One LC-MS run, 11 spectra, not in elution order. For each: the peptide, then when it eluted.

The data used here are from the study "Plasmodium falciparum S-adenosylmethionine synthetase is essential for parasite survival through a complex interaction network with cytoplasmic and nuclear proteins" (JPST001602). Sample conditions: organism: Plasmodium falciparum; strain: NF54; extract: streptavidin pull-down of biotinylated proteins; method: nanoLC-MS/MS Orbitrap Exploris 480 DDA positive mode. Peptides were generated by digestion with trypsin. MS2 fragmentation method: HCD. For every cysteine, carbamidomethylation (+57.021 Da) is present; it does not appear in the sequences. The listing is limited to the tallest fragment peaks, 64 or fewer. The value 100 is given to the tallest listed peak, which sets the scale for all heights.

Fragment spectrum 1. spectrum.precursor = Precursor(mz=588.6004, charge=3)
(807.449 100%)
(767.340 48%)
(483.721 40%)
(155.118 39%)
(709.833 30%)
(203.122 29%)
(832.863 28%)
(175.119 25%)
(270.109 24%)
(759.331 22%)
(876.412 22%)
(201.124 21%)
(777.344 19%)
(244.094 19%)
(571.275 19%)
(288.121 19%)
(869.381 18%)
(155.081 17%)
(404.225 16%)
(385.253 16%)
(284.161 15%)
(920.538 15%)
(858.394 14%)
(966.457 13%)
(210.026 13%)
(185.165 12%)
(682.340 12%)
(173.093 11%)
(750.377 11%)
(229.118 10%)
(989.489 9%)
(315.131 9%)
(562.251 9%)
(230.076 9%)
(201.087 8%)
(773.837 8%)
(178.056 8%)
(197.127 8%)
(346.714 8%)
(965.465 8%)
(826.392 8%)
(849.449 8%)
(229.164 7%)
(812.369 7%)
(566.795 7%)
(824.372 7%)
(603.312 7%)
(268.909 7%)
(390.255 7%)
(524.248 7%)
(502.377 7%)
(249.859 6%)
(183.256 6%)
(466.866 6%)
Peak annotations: y1 175.119; y5²⁺ 346.714; y6 807.449; y6²⁺ 404.225; y9²⁺ 571.275; y11²⁺ 709.833; y12²⁺ 767.340; y13²⁺ 832.863; a2 203.122
Assignment: VMDNYCSSDFTIRR
Confidence in the match: confident, 99%
Other possibilities: none in contention
Elution time: 24.0 minutes

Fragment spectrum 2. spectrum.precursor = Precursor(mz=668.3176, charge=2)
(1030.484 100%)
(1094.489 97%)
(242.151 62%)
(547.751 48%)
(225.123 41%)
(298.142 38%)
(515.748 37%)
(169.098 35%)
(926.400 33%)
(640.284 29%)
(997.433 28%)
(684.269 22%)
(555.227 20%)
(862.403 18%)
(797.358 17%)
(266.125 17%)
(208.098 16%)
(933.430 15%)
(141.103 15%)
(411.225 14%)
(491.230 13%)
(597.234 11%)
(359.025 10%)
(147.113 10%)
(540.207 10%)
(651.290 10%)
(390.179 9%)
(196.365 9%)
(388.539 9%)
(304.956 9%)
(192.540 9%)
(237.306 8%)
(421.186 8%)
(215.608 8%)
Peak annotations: y1 147.113; y4 555.227; y5 684.269; y6 797.358; y7 926.400; y8 997.433; y9 1094.489; y9²⁺ 547.751; b2 242.151; y4-CH4SO 491.230; y6-H2O²⁺ 390.179; y7-CH4SO 862.403; y9-CH4SO 1030.484; y9-CH4SO²⁺ 515.748; b2-NH3 225.123; int. PA-CO 141.103; int. PA 169.098; int. PAE 298.142; int. PAEI 411.225
Assignment: LQPAEIETCM(+15.99)K
Confidence in the match: confident, 99%
Other possibilities: none in contention
Elution time: 20.2 minutes

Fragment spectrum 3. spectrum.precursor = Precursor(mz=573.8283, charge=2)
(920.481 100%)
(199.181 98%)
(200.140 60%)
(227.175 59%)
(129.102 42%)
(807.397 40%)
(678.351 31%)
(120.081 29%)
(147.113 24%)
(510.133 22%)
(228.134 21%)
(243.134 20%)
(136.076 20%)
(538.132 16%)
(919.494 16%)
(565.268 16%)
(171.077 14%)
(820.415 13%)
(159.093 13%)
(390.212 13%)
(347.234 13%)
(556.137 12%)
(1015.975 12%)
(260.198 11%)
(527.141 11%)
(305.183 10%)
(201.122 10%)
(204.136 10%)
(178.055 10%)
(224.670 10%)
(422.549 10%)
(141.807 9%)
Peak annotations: y1 147.113; y3 305.183; y5 565.268; y6 678.351; y7 807.397; y8 920.481; b2 227.175; y1-H2O 129.102; y2-H2O 200.140; y2-NH3 201.122; a2 199.181; int. IE 243.134
Assignment: IIIEIMESAK
Confidence in the match: confident, 99%
Other possibilities: none in contention
Elution time: 33.2 minutes

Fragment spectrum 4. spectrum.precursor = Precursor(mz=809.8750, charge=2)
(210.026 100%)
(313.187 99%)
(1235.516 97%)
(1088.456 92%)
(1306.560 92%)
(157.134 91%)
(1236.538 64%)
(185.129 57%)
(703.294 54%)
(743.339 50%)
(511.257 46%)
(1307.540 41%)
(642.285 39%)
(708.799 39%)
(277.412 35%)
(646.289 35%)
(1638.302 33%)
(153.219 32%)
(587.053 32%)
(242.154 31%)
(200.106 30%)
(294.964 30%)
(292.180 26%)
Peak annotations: y4 511.257; y5 642.285; y6 743.339; y9 1088.456; y10 1235.516; y11 1306.560; b2 185.129; b3 313.187; y12-H2O²⁺ 708.799; a2 157.134
Assignment: ALQAFCNATMNSYK
Confidence in the match: confident, 99%
Other possibilities: none in contention
Elution time: 26.4 minutes

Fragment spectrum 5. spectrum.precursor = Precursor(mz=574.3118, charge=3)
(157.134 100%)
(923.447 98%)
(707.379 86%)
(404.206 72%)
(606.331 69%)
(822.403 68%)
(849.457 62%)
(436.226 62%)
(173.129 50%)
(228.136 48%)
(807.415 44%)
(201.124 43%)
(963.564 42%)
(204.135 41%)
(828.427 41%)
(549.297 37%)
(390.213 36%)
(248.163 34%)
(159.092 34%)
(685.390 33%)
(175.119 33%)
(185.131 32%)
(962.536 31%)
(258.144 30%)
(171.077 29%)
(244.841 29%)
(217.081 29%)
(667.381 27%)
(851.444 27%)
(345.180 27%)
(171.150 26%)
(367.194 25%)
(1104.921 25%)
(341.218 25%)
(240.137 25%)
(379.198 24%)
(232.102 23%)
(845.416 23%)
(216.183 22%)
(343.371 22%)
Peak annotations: y2 248.163; y3 379.198; y4 436.226; y5 549.297; y6 606.331; y7 707.379; y8 822.403; y9 923.447; b2 258.144; b6 685.390; y7-H2O²⁺ 345.180; b2-H2O 240.137; b6-H2O 667.381; int. GIG 228.136; int. NIL 341.218
Assignment: EKNILSITDTGIGMTK
Confidence in the match: confident, 99%
Other possibilities: none in contention
Elution time: 31.3 minutes

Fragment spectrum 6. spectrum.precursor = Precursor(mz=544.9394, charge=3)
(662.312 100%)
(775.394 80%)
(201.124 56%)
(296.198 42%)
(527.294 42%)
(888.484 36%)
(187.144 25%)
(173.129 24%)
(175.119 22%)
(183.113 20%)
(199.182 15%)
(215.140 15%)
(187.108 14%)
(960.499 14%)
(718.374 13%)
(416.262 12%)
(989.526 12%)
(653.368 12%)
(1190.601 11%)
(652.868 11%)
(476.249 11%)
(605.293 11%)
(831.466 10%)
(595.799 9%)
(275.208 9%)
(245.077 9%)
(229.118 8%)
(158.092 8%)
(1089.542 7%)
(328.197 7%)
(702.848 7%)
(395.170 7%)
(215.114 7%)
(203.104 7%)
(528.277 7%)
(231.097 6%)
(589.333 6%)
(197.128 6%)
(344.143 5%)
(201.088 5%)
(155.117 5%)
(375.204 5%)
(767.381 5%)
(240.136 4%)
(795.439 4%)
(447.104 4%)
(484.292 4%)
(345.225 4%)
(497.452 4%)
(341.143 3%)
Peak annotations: y2 275.208; y5 589.333; y6 718.374; y7 831.466; y8 960.499; y9 1089.542; y10 1190.601; y10²⁺ 595.799; y12²⁺ 702.848; y13²⁺ 767.381; b2 229.118; b3 344.143; a2 201.124
Assignment: VEDVTEELENAEKK
Confidence in the match: confident, 99%
Other possibilities: none in contention
Elution time: 24.2 minutes

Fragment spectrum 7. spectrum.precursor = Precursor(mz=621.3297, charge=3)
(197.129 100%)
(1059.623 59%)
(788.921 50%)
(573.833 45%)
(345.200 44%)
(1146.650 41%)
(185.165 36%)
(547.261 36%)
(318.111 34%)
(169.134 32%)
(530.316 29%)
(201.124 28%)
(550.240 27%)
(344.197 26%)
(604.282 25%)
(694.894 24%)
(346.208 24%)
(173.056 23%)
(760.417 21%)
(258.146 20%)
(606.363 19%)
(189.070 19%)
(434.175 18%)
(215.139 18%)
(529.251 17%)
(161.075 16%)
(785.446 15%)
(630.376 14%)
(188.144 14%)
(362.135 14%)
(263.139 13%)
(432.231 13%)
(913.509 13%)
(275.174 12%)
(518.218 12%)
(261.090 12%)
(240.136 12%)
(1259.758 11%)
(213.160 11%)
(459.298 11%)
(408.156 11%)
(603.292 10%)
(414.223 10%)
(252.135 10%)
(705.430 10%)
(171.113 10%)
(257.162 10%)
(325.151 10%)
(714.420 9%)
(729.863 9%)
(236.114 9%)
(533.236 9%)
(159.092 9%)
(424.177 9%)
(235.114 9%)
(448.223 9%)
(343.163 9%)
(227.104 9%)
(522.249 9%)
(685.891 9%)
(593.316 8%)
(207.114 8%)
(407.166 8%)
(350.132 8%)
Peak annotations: y2 275.174; y3 346.208; y4 459.298; y5 606.363; y6 705.430; y9 1059.623; y9²⁺ 530.316; y10 1146.650; y10²⁺ 573.833; y11 1259.758; y11²⁺ 630.376; y12²⁺ 694.894; y13²⁺ 760.417; y14²⁺ 788.921; b2 173.056; b4 343.163; y2-H2O 257.162; y12-H2O²⁺ 685.891; b4-H2O 325.151; a3 258.146; int. GME 318.111; int. PEKVFL 714.420
Assignment: GDLGMEISPEKVFLAQK
Confidence in the match: confident, 99%
Other possibilities: none in contention
Elution time: 34.3 minutes

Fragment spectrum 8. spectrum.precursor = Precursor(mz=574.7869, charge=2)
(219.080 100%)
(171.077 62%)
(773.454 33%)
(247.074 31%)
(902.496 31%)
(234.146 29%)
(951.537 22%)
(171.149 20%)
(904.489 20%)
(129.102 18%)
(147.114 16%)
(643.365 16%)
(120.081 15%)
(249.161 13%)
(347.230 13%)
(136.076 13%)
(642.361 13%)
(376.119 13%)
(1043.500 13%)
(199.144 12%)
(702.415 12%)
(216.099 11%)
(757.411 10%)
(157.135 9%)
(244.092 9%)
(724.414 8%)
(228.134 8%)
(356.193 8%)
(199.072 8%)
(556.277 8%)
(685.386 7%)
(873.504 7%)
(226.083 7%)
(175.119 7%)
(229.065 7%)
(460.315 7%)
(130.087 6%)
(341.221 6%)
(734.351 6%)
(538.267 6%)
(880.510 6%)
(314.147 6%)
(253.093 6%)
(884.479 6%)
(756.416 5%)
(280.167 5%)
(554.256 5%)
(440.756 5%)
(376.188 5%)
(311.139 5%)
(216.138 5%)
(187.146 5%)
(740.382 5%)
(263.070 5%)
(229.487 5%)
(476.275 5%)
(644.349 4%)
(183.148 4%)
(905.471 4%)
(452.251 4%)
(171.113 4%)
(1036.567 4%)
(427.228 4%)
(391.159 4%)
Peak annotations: y1 147.114; y2 234.146; y3 347.230; y4 460.315; y6 702.415; y7 773.454; y8 902.496; b2 247.074; b3 376.119; y1-H2O 129.102; y1-NH3 130.087; y2-H2O 216.138; y6-NH3 685.386; y8-H2O 884.479; b2-H2O 229.065; a2 219.080; int. NL 228.134; int. AQN 314.147; int. NLI 341.221; int. QNL 356.193; int. AQNL 427.228
Assignment: DMEAQNLISK
Confidence in the match: confident, 99%
Other possibilities: none in contention
Elution time: 23.7 minutes

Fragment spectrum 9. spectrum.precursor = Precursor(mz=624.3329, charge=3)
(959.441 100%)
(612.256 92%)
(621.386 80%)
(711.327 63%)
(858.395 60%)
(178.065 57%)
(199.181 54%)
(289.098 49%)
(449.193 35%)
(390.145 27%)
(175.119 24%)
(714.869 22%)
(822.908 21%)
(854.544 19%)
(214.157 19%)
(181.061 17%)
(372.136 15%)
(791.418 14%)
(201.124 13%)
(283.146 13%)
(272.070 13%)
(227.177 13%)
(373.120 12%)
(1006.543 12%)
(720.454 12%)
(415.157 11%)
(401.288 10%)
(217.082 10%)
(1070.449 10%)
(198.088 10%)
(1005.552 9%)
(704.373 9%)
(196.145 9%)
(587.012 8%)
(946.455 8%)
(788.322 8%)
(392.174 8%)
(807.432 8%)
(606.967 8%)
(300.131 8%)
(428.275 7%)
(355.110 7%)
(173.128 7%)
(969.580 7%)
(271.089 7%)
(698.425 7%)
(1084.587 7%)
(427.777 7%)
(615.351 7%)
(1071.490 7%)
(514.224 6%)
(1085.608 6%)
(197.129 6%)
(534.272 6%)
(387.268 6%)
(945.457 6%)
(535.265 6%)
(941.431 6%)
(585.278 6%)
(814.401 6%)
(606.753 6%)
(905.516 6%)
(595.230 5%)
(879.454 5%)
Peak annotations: y1 175.119; y3 401.288; y7 854.544; y7²⁺ 427.777; y8 969.580; y9 1084.587; y12²⁺ 714.869; y14²⁺ 822.908; y15²⁺ 879.454; b2 227.177; y14-NH3²⁺ 814.401; a2 199.181
Assignment: LLSETNEDDPEKVIIR
Confidence in the match: confident, 99%
Other possibilities: none in contention
Elution time: 27.0 minutes

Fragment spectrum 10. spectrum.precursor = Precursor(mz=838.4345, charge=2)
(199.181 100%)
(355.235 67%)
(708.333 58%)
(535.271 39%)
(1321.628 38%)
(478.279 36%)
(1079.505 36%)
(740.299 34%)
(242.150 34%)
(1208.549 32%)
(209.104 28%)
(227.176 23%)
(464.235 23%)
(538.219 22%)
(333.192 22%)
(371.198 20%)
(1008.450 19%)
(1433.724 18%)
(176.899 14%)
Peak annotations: y2 333.192; y3 464.235; y4 535.271; y8 1008.450; y9 1079.505; y10 1208.549; y11 1321.628; b2 227.176; b3 355.235; a2 199.181; int. IQ 242.150
Assignment: IIQLEAACELAMWK
Confidence in the match: confident, 99%
Other possibilities: none in contention
Elution time: 39.2 minutes

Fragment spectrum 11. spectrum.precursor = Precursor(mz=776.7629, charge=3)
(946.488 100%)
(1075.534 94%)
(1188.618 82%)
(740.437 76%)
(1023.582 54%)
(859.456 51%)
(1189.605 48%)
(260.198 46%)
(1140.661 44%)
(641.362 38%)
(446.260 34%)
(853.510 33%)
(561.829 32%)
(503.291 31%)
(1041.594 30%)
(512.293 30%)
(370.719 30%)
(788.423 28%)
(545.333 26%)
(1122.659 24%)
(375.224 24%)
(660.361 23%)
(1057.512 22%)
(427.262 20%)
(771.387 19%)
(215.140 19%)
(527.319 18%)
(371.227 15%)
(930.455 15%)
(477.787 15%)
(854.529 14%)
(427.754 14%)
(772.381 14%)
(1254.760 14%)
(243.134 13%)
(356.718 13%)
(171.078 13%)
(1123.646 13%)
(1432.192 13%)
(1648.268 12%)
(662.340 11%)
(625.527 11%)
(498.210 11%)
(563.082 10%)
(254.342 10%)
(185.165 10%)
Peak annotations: y2 260.198; y3 375.224; y4 446.260; y5 545.333; y6 660.361; y7 788.423; y8 859.456; y9 946.488; y10 1075.534; y11 1188.618; b3 371.227; b5 527.319; b6 641.362; b7 740.437; b7²⁺ 370.719; b8 853.510; b8²⁺ 427.262; b9²⁺ 477.787; b10 1041.594; b11 1140.661; y7-NH3 771.387; y10-H2O 1057.512; b10-H2O 1023.582; b10-H2O²⁺ 512.293; b11-H2O 1122.659; b11-NH3 1123.646; b11-H2O²⁺ 561.829; int. LT 215.140; int. IE 243.134
Assignment: KIEGVNVLTSVIESAQDVADLK
Confidence in the match: confident, 99%
Other possibilities: none in contention
Elution time: 45.4 minutes